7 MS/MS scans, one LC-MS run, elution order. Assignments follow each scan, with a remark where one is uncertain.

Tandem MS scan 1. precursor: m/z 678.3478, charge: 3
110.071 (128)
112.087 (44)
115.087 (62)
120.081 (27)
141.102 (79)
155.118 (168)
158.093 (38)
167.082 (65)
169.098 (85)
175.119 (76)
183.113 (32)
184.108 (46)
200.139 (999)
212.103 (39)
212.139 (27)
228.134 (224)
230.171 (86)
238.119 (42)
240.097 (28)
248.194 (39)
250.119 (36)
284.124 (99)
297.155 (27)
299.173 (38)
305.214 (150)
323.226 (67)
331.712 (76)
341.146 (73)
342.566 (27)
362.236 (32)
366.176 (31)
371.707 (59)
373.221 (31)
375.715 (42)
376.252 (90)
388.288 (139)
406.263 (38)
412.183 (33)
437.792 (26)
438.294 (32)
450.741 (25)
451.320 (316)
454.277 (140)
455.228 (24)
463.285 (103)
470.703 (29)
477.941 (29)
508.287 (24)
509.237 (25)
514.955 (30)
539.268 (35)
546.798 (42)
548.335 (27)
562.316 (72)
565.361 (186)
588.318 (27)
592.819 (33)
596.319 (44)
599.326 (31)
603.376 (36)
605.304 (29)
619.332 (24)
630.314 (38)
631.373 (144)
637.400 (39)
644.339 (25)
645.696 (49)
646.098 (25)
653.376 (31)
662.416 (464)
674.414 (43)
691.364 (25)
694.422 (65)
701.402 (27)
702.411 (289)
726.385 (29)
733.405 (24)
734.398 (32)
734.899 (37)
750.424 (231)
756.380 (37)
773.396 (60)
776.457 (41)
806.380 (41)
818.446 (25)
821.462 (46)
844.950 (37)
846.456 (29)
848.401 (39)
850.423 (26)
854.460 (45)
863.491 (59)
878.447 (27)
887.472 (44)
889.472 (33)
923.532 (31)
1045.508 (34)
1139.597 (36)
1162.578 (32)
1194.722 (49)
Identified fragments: 175.119 = y1 +R, 848.401 = y7, 376.252 = b1 +[+304.2071]-A, 463.285 = b2 +S, 631.373 = b4 +PA, 702.411 = b5 +A, 158.093 = y1-NH3, 454.277 = y4-H3PO4, 653.376 = y6-H3PO4, 750.424 = y7-H3PO4, 375.715 = y7-H3PO4^2, 821.462 = y8-H3PO4, 603.376 = a4, 674.414 = a5, 112.087 = imm. R-NH3, 305.214 = intact tag
Suggested sequence: [+304.2071]-ASPAAPADGAAPAQPS[+79.9663]IR isolated at M+1 (confidence 0.99)
Organism: Homo sapiens
Stretches of unproven order: P3-A4, P6-A11, P12-I17

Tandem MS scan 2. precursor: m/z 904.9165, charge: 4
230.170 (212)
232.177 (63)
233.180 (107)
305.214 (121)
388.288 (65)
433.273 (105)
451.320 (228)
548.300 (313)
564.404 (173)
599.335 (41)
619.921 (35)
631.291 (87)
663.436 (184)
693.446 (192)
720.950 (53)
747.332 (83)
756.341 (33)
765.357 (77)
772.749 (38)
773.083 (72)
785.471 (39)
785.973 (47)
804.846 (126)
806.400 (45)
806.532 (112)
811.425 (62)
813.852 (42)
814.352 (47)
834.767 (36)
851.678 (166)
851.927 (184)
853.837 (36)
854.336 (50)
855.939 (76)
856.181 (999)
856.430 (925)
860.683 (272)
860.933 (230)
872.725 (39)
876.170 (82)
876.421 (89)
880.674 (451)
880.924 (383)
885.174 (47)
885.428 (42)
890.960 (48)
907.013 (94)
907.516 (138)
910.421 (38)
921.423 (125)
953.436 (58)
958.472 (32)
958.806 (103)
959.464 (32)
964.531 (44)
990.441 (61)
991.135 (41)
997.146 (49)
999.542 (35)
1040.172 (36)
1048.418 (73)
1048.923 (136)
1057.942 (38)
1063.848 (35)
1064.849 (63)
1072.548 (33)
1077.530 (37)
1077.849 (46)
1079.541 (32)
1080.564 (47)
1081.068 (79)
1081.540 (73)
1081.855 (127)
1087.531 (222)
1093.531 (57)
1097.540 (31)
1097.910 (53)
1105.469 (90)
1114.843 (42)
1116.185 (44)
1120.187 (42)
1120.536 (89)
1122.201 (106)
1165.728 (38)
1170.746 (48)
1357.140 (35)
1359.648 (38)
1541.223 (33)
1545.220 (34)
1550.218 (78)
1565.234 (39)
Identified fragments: 451.320 = y1 +K[+304.2071], 564.404 = y2 +L, 693.446 = y3 +E, 806.532 = y4 +I, 619.921 = y5^2 +K[+304.2071], 663.436 = y6^2 +S, 720.950 = y7^2 +D, 785.471 = y8^2 +E, 907.013 = y10^2 +NE, 964.531 = y11^2 +D, 433.273 = b1 +[+304.2071]-Q, 548.300 = b2 +N[+0.9840], 806.400 = b5 +GSN, 921.423 = b6 +D, 1357.140 = y17-H3PO4^2, 990.441 = b7-H2O, 1105.469 = b8-H2O, 631.291 = b9-H2O^2, 853.837 = b12-H3PO4^2, 305.214 = intact tag, 785.973 = y8^2 M+1, 854.336 = b12-H3PO4^2 M+1, 907.516 = y10^2 M+1
Suggested sequence: [+304.2071]-QN[+0.9840]GSNDSDRY[+79.9663]S[+79.9663]DNEEDSK[+304.2071]IELK[+304.2071] (confidence 0.90)
Organism: Homo sapiens
Stretches of unproven order: G3-N5, S7-S11, N13-E14

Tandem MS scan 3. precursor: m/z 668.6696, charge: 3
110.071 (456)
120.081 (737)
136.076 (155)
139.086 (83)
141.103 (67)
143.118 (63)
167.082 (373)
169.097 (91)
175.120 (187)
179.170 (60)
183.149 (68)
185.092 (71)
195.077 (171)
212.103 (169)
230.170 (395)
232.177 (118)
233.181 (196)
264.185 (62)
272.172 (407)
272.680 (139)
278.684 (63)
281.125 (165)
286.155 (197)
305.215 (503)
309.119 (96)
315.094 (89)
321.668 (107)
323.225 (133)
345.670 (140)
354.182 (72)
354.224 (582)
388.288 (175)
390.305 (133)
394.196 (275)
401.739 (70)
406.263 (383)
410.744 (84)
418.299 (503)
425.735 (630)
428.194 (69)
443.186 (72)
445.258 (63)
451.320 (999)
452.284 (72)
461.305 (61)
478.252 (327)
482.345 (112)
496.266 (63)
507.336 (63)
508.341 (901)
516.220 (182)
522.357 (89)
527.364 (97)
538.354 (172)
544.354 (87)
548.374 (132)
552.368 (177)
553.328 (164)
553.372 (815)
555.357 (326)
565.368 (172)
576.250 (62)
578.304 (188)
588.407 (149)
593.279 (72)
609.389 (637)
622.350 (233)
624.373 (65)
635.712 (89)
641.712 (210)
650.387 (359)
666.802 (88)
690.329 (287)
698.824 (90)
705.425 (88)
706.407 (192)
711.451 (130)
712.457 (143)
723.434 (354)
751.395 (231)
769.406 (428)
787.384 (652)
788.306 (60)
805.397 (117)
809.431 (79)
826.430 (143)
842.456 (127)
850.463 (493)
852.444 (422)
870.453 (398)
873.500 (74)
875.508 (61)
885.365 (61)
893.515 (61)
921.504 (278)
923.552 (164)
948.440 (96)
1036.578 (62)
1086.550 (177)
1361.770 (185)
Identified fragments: 451.320 = y1 +K[+304.2071], 508.341 = y2 +G, 609.389 = y3 +T, 723.434 = y4 +N, 410.744 = y5^2 +P, 406.263 = b1 +[+304.2071]-T, 553.328 = b2 +F, 769.406 = b4 +DT, 870.453 = b5 +T, 705.425 = y4-H2O, 706.407 = y4-NH3, 401.739 = y5-H2O^2, 445.258 = y6-H3PO4^2, 1036.578 = y7-H3PO4, 751.395 = b4-H2O, 852.444 = b5-H2O, 1086.550 = b7-H3PO4, 842.456 = a5, 120.081 = imm. F, 305.215 = intact tag
Suggested sequence: [+304.2071]-TFDTTFS[+79.9663]PNTGK[+304.2071] (confidence 0.99)
Organism: Homo sapiens
Stretches of unproven order: D3-T4, F6-S7

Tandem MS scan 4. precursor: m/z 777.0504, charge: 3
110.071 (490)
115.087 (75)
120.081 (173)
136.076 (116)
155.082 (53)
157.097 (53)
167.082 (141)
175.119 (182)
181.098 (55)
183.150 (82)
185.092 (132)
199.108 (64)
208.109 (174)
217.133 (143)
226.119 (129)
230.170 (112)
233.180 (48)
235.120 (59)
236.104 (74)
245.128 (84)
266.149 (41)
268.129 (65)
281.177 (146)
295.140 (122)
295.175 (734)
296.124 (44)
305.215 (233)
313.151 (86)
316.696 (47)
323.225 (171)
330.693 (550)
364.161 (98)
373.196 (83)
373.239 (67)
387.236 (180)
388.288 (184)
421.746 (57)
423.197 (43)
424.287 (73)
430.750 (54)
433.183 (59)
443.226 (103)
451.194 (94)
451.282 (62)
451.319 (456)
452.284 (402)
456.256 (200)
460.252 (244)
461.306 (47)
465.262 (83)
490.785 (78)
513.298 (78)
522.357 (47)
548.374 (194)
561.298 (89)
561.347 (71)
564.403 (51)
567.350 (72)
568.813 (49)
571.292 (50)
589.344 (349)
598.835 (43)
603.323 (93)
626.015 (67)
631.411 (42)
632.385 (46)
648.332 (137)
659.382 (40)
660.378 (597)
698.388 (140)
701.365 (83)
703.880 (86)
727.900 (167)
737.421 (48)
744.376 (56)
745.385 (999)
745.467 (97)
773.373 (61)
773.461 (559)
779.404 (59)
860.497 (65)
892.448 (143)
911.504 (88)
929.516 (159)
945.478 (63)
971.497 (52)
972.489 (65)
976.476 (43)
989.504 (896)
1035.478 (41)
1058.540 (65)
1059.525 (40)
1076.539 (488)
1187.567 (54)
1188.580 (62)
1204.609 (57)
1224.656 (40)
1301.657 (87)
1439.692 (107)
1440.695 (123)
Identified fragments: 175.119 = y1 +R, 460.252 = y4 +PTS, 561.298 = y5 +T, 648.332 = y6 +S, 745.385 = y7 +P, 373.196 = y7^2, 892.448 = y8 +F, 989.504 = y9 +P, 1076.539 = y10 +S, 1204.609 = y11 +Q, 1301.657 = y12 +P, 452.284 = b1 +[+304.2071]-F, 589.344 = b2 +H, 295.175 = b2^2, 660.378 = b3 +A, 330.693 = b3^2, 773.461 = b4 +L, 387.236 = b4^2, 860.497 = b5 +S, 430.750 = b5^2, 245.128 = y2-NH3, 443.226 = y4-NH3, 971.497 = y9-H2O, 972.489 = y9-NH3, 1058.540 = y10-H2O, 1187.567 = y11-NH3, 421.746 = b5-H2O^2, 929.516 = b6-H3PO4, 465.262 = b6-H3PO4^2, 424.287 = a1, 561.347 = a2, 632.385 = a3, 745.467 = a4, 157.097 = internal SP-CO, 167.082 = internal SP-H2O, 181.098 = internal TP-H2O, 185.092 = internal SP, 199.108 = internal TP, 226.119 = internal PQ, 295.140 = internal PQS-H2O, 313.151 = internal PQS, 110.071 = imm. H, 120.081 = imm. F, 305.215 = intact tag, 1188.580 = y11-NH3 M+1
Suggested sequence: [+304.2071]-FHALSS[+79.9663]PQSPFPSTPTSR isolated at M+1 (confidence 0.95)
Organism: Homo sapiens
Stretches of unproven order: P15-S17

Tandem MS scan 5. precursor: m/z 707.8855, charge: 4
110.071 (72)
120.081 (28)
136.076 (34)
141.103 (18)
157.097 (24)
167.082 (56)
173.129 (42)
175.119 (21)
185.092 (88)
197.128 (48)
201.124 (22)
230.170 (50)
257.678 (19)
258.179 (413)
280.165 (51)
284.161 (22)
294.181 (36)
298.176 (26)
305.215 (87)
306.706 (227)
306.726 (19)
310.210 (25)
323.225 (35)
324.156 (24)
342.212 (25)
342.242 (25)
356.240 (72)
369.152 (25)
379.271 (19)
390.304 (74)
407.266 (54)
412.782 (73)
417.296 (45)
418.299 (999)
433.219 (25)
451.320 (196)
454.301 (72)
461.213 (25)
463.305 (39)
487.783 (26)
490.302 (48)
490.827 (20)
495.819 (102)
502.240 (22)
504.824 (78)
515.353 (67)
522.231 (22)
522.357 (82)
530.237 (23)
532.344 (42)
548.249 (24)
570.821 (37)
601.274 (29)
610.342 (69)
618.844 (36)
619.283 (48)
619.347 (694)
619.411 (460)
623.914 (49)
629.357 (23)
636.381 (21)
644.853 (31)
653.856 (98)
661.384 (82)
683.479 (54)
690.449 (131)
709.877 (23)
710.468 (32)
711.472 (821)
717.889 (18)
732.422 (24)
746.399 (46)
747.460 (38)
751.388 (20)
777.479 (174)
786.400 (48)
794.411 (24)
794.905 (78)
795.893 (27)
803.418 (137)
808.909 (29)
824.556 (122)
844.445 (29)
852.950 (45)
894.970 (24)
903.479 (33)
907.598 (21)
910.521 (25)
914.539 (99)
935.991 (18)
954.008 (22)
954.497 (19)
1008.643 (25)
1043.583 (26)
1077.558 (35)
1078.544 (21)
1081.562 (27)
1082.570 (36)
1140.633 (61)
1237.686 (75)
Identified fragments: 451.320 = y1 +K[+304.2071], 522.357 = y2 +A, 619.411 = y3 +P, 310.210 = y3^2, 690.449 = y4 +A, 777.479 = y5 +S, 914.539 = y6 +H, 1043.583 = y7 +E, 1140.633 = y8 +P, 570.821 = y8^2, 1237.686 = y9 +P, 619.347 = y9^2, 418.299 = b1 +[+304.2071]-L, 515.353 = b2 +P, 711.472 = b4 +PV, 824.556 = b5 +L, 610.342 = y9-H2O^2, 653.856 = y10-H3PO4^2, 717.889 = y11-H3PO4^2, 746.399 = y12-H3PO4^2, 803.418 = y13-H3PO4^2, 852.950 = y14-H3PO4^2, 903.479 = y15-H3PO4^2, 954.008 = y16-H3PO4^2, 907.598 = b6-H2O, 1008.643 = b7-H2O, 390.304 = a1, 683.479 = a4, 173.129 = internal TV-CO, 197.128 = internal PV, 201.124 = internal TV, 294.181 = internal PPV, 324.156 = internal PPE, 407.266 = internal PPVL, 461.213 = internal PPEH, 522.231 = internal PEHSA, 548.249 = internal PPEHS, 619.283 = internal PPEHSA, 110.071 = imm. H, 305.215 = intact tag
Suggested sequence: [+304.2071]-LPPVLTTVNGQS[+79.9663]PPEHSAPAK[+304.2071] (confidence 0.99)
Organism: Homo sapiens
Stretches of unproven order: P3-V4, T6-S12

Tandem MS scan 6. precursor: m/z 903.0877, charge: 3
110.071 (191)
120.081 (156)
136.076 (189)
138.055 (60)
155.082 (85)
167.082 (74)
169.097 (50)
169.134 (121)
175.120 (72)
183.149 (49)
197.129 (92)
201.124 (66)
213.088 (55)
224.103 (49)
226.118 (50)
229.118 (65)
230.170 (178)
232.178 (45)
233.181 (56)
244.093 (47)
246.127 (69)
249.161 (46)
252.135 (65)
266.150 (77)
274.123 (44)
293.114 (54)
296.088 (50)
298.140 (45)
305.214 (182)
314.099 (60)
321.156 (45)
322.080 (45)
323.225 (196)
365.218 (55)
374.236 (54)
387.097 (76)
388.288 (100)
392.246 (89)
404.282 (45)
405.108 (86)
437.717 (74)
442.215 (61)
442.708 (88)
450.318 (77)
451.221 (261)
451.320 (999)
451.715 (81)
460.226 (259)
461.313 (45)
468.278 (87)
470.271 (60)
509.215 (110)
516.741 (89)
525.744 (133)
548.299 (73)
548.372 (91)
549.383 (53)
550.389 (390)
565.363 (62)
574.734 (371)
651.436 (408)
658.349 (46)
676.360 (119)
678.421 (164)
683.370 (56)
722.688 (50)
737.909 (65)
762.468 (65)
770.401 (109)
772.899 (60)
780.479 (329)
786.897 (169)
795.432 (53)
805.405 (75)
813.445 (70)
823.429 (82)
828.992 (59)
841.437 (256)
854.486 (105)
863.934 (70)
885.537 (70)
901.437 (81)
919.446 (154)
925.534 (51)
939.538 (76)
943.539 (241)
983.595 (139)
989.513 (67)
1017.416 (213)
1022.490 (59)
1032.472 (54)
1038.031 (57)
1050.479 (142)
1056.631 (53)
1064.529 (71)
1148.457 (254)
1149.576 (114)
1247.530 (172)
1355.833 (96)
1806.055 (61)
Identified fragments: 451.320 = y1 +K[+304.2071], 550.389 = y2 +V, 651.436 = y3 +T, 780.479 = y4 +E, 943.539 = y5 +Y, 1056.631 = y6 +L, 392.246 = b1 +[+304.2071]-S, 1017.416 = b6, 1148.457 = b7 +M, 1247.530 = b8 +V, 762.468 = y4-H2O, 925.534 = y5-H2O, 1022.490 = y14-H2O^2, 548.299 = b3-H3PO4, 676.360 = b4-H3PO4, 805.405 = b5-H3PO4, 919.446 = b6-H3PO4, 1050.479 = b7-H3PO4, 387.097 = internal EDC[+57.0215]-H2O, 405.108 = internal EDC[+57.0215], 136.076 = imm. Y, 305.214 = intact tag
Suggested sequence: [+304.2071]-SSS[+79.9663]QENMVEDC[+57.0215]LYETVK[+304.2071] (confidence 0.60) / [+304.2071]-SS[+79.9663]SQENMVEDC[+57.0215]LYETVK[+304.2071] (confidence 0.35)
Organism: Homo sapiens

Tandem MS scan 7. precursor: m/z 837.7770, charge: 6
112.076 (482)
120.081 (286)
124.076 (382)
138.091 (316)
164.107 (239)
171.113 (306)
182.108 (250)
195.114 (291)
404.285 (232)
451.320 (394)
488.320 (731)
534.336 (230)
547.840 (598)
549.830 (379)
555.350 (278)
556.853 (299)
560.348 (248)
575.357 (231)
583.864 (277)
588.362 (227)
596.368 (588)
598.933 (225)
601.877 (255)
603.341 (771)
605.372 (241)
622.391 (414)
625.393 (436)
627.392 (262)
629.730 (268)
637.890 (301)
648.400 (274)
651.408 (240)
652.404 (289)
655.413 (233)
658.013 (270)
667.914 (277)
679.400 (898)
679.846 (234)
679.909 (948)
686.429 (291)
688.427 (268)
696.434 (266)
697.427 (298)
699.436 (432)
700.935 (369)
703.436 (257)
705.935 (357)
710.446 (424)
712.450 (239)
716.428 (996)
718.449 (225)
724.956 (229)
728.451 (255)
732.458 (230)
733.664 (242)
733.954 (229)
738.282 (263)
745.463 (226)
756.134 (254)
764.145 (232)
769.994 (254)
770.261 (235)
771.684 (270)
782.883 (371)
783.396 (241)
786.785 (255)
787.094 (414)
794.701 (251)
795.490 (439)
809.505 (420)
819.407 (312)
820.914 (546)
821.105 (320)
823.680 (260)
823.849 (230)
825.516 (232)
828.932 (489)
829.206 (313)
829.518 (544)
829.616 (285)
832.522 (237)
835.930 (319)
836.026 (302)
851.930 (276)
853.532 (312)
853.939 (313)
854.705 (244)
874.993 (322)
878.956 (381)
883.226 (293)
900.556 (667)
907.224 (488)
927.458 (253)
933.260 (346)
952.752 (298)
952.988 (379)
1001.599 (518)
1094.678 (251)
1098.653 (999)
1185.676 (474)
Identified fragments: 488.320 = y4, 603.341 = y5 +D, 716.428 = y6 +I, 829.518 = y7 +L, 900.556 = y8 +A, 1001.599 = y9 +T, 1098.653 = y10 +P, 549.830 = y10^2, 1185.676 = y11 +S, 404.285 = b1 +[+304.2071]-V, 1094.678 = b4 +K[+304.2071]EE, 547.840 = b4^2, 596.368 = b5^2 +P, 697.427 = y13-H2O^2, 679.400 = b7-H3PO4^2
Suggested sequence: [+304.2071]-VK[+304.2071]EEPPS[+79.9663]PPQS[+79.9663]PRVEEASPGRPSSVDTLLSPTALIDSILR isolated at M+1 (confidence 0.30) / [+304.2071]-VK[+304.2071]EEPPS[+79.9663]PPQSPRVEEAS[+79.9663]PGRPSSVDTLLSPTALIDSILR isolated at M+1 (confidence 0.25) / [+304.2071]-VK[+304.2071]EEPPS[+79.9663]PPQSPRVEEASPGRPSSVDTLLS[+79.9663]PTALIDSILR isolated at M+1 (confidence 0.10) / [+304.2071]-VK[+304.2071]EEPPS[+79.9663]PPQSPRVEEASPGRPSS[+79.9663]VDTLLSPTALIDSILR isolated at M+1 (confidence 0.05)

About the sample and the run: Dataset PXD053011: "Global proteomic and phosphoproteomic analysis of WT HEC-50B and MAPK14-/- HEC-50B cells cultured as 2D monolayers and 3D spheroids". organism=Homo sapiens. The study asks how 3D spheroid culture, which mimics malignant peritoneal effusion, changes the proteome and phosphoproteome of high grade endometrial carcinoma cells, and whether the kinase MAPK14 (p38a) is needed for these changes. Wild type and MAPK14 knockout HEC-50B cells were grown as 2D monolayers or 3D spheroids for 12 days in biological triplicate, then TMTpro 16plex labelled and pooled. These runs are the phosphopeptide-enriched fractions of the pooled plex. Sample details: strain: HEC-50B; material: cells; time: 12 days culture; extract: phosphopeptides (Fe-NTA enrichment); mixed conditions: wild type and MAPK14 knockout, 2D monolayer and 3D spheroid; fraction: 1. Proteolysis: trypsin. Fragment spectra were generated by HCD and measured on Orbitrap Exploris 480.